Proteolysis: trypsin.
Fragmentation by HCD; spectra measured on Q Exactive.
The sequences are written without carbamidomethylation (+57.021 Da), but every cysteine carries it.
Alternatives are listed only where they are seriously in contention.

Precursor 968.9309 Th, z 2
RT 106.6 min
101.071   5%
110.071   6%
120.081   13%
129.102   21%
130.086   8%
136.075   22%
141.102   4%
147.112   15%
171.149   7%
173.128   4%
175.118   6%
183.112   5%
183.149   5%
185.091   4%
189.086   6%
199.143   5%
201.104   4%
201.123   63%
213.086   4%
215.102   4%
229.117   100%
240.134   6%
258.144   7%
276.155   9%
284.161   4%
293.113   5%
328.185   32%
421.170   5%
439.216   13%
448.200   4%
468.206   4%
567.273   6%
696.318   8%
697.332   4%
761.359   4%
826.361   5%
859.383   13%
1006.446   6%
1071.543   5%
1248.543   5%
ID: DLVVDM(+15.99)NQFYEQYEK (firm, 99%)
Mods: oxidation on M6; Elemental formula: C86H125N19O30S; Calculated mass: 1935.8560 Da; Intensity explained: 81%; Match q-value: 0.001; Order not shown by the fragments: D1-L2, V4-M6, N7-Q8
Fragment annotation:
101.071   5% = immonium Q
110.071   6% = unknown
120.081   13% = immonium F
129.102   21% = y_1-H2O
130.086   8% = y_1-NH3
136.075   22% = immonium Y
141.102   4% = unknown
147.112   15% = y_1
171.149   7% = int VV-CO
173.128   4% = unknown
175.118   6% = unknown
183.112   5% = unknown
183.149   5% = unknown
185.091   4% = unknown
189.086   6% = unknown
199.143   5% = int VV
201.104   4% = unknown
201.123   63% = a_2
213.086   4% = unknown
215.102   4% = int VD
229.117   100% = b_2
240.134   6% = unknown
258.144   7% = y_2-H2O
276.155   9% = y_2
284.161   4% = unknown
293.113   5% = int YE
328.185   32% = b_3
421.170   5% = int YEQ
439.216   13% = y_3
448.200   4% = unknown
468.206   4% = unknown
567.273   6% = y_4
696.318   8% = y_5
697.332   4% = unknown
761.359   4% = unknown
826.361   5% = unknown
859.383   13% = y_6
1006.446   6% = y_7
1071.543   5% = unknown
1248.543   5% = y_9